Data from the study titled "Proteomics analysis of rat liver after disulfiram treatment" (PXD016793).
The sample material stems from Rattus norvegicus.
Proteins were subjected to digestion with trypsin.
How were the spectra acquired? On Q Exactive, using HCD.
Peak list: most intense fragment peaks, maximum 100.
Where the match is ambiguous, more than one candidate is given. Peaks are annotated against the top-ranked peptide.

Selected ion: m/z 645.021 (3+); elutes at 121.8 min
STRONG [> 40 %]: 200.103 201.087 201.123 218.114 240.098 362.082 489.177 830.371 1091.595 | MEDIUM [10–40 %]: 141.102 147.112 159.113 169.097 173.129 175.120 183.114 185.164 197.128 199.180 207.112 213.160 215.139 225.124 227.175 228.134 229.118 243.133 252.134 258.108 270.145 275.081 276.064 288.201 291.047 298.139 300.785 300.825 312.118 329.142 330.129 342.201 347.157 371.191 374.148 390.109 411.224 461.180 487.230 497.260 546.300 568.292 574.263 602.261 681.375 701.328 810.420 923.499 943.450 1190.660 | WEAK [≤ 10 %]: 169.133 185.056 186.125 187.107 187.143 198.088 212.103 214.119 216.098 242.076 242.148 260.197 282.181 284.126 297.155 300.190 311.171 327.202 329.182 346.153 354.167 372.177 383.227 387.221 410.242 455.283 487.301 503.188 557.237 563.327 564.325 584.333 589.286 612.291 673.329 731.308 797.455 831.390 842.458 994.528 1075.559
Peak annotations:
y1: 175.120
y4: 497.260
y5: 568.292
y6: 681.375
y7: 810.420
y8: 923.499
y9: 994.528
y10: 1091.595
y10²⁺: 546.300
y11: 1190.660
b2: 201.123
b4: 387.221
b8: 842.458
b2-H2O: 183.114
b3-H2O: 270.145
b6-H2O: 612.291
a2: 173.129
int. PAL: 282.181
int. PALE: 411.224
Possible sequences: {"ISSVQS[Formyl]IVPALEIANAHR": "moderate, 65%", "ISS[Formyl]VQSIVPALEIANAHR": "very weak, 15%"}